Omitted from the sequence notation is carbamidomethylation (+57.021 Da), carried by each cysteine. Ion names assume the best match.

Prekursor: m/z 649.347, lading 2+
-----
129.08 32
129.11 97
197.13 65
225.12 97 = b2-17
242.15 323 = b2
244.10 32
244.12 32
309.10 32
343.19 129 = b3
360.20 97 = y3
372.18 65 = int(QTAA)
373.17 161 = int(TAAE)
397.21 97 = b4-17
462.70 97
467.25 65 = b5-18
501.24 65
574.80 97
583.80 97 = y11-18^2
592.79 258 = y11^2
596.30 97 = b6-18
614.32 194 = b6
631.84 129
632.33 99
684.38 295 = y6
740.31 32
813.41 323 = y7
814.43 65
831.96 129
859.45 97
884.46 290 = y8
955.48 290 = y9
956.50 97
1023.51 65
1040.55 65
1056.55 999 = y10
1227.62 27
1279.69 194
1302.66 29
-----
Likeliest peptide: IQTAAEPNIGQR
Match probability: 99%
Modifications: none; Formula: C54H92N18O19; Calculated mass: 1296.6786 Da; Bonds covered: 7 of 11; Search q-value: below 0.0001; Measured neutral mass: 1296.679 Da

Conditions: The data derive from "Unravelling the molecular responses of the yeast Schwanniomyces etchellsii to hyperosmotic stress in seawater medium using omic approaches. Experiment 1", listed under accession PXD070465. Sample conditions: organism: Schwanniomyces etchellsii; strain: CECT 11406; material: yeast cells. Proteins were cut into peptides with trypsin. These spectra were measured on TripleTOF 6600+.